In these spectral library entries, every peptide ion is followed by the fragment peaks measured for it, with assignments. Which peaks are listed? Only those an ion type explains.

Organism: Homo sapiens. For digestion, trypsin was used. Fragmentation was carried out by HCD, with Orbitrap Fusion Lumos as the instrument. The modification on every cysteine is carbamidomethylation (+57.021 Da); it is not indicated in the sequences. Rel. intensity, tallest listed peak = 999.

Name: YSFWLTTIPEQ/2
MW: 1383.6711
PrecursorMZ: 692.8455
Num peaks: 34
130.051 121 y1-NH3
136.077 41 immonium Y
147.077 274 y1
159.093 90 immonium W
199.109 161 int. PE-CO
223.109 18 a2
227.104 414 int. PE
233.094 19 b2-H2O
251.104 28 b2
258.110 172 y2-H2O
272.178 28 int. WL-CO
276.121 85 y2
300.173 46 int. WL
306.162 28 int. FW-CO
334.157 64 int. FW
355.164 100 y3-H2O
356.150 34 y3-NH3
373.174 999 y3
380.164 93 b3-H2O
383.211 39 int. WLT-H2O
398.174 40 b3
401.222 19 int. WLT
403.180 30 int. SFW-H2O
421.191 75 int. SFW
486.259 64 y4
534.276 51 int. SFWL
556.260 49 a4
584.255 61 b4
669.344 37 a5
679.330 29 b5-H2O
697.339 67 b5
780.378 31 b6-H2O
881.425 28 b7-H2O
994.509 15 b8-H2O
Conf.: secure, 99%